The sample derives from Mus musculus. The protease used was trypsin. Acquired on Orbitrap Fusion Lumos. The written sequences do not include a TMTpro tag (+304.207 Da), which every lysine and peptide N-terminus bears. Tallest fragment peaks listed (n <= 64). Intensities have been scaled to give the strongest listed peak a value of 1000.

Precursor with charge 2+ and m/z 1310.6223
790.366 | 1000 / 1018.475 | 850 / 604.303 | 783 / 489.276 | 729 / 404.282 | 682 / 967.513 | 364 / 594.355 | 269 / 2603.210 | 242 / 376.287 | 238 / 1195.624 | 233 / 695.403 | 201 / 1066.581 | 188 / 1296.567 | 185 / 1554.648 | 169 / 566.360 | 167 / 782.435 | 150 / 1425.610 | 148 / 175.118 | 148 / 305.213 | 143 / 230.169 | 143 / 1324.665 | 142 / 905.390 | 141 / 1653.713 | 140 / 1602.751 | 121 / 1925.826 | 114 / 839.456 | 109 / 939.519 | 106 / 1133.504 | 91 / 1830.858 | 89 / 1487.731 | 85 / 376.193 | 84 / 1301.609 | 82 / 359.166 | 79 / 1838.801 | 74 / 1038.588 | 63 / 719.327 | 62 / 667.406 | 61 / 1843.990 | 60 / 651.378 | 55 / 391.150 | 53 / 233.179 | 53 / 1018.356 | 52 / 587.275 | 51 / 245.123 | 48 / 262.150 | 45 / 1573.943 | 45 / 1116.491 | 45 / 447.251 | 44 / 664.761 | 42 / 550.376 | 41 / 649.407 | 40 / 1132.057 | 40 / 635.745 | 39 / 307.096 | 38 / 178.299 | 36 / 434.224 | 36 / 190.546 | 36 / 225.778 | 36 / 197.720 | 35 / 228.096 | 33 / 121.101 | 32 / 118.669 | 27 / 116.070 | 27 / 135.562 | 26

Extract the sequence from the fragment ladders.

The precursor at m/z 1310.6223 with charge 2+ has a neutral mass of 2619.230 Da.

For the y series, read from the C-terminus and start from water plus a proton (19.018):
y1 175.118: +156.100 = R
y2 262.150: +87.032 = S
y3 376.193: +114.043 = N
y4 489.276: +113.083 = L/I
y5 604.303: +115.027 = D
y6 719.327: +115.024 = D
y7 790.366: +71.039 = A
y8 905.390: +115.024 = D
y9 1018.475: +113.085 = L/I
y10 1133.504: +115.029 = D
y11 1296.567: +163.063 = Y
y12 1425.610: +129.043 = E
y13 1554.648: +129.038 = E
y14 1653.713: +99.065 = V
y16 1838.801: +185.088 = possibly A + N, or G + Q
y17 1925.826: +87.025 = S
From the last y ion to the whole peptide (MH+): 694.41 = a gap, left open

The b series is read from the N-terminus and starts from a proton (1.007):
b1 404.282: +403.275 = V with the terminal +304.21
b2 594.355: +190.073 = W(+3.99)
b3 695.403: +101.048 = T
b4 782.435: +87.032 = S
b5 839.456: +57.021 = G
b6 967.513: +128.057 = Q
b7 1066.581: +99.068 = V
b8 1195.624: +129.043 = E
b9 1324.665: +129.041 = E
b10 1487.731: +163.066 = Y
b11 1602.751: +115.020 = D
b13 1830.858: +228.107 = possibly D + L/I, or E + V, or M + P

The peptide that matches is VW[+3.9949]TSGQVEEYDLDADDINSR, with a calculated mass of 2619.226 Da. The ladders do not distinguish L from I.

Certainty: 0.90
Peak annotations: {"y7": 790.366, "y9": 1018.475, "y5": 604.303, "y4": 489.276, "b1": 404.282, "b6": 967.513, "b2": 594.355, "a1": 376.287, "b8": 1195.624, "b3": 695.403, "b7": 1066.581, "y11": 1296.567, "y13": 1554.648, "a2": 566.360, "b4": 782.435, "y12": 1425.610, "y1": 175.118, "tag ion": 305.213, "b9": 1324.665, "y8": 905.390, "y14": 1653.713, "b11": 1602.751, "y17": 1925.826, "b5": 839.456, "a6": 939.519, "y10": 1133.504, "b13": 1830.858, "b10": 1487.731, "y3": 376.193, "precursor-H2O 2+": 1301.609, "y3-NH3": 359.166, "y16": 1838.801, "a7": 1038.588, "y6": 719.327, "a3": 667.406, "y5-NH3": 587.275, "y2-NH3": 245.123, "y2": 262.150}